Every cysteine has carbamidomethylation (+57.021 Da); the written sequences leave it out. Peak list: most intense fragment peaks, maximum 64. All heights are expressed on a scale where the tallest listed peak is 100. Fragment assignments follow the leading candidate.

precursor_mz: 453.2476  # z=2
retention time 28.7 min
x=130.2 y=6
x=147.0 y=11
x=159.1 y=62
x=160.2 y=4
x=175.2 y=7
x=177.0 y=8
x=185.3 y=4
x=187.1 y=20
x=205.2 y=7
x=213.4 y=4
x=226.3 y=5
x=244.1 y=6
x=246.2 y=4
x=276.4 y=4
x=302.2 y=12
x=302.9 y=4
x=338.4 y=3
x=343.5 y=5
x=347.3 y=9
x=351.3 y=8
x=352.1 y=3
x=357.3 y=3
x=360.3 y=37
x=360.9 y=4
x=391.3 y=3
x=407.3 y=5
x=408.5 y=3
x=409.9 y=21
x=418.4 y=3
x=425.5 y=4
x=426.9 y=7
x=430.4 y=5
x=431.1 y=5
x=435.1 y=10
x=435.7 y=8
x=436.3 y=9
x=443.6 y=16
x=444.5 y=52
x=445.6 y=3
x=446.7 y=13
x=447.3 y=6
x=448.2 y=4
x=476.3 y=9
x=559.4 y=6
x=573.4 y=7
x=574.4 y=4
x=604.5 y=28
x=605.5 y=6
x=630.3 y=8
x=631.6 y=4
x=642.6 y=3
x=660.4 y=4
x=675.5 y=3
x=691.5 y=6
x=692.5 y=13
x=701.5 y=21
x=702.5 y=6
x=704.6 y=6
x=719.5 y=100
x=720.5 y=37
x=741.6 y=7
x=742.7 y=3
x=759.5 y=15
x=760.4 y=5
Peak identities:
y1-17: 130.2
y1: 147.0
a2: 159.1
b2: 187.1
y2: 246.2
b3: 302.2
y3: 347.3
y6^2: 360.3
y7^2: 409.9
b4: 430.4
precursor-18^2: 444.5
y4: 476.3
b5: 559.4
y5: 604.5
y5 M+1: 605.5
b6: 660.4
y6-18: 701.5
y6: 719.5
y6 M+1: 720.5
b7: 759.5
b7 M+1: 760.4
Assignment: SVDKETVK - very strong
Modified residues: none
Elemental formula: C38H68N10O15
Calculated monoisotopic mass: 904.4866 Da
Error: -6.5 ppm
Share of listed intensity explained: 65%
Cleavages seen: 7 of 7
Protein match: Ig-like domain-containing protein (GIV14, Q5GAK2)
Protein positions: 129-136
Organism: Grouper iridovirus
Neutral mass: 904.481 Da
Residues whose order the peaks leave open: none

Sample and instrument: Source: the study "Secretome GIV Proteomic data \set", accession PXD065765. The sample comes from Grouper iridovirus. Recorded for this sample: strain: grouper kidney (GK) cell line; material: culture supernatant (secretome); treatment: Grouper iridovirus infection; dose: MOI 0.1; time: 24 hours post infection; extract: 0.1 µm filtered, 3 kDa concentrated supernatant proteins. Proteolytic enzyme: trypsin. How were the spectra acquired? On LTQ Orbitrap Velos, using CID. Low-resolution MS/MS; allow 0.5 m/z on fragment masses.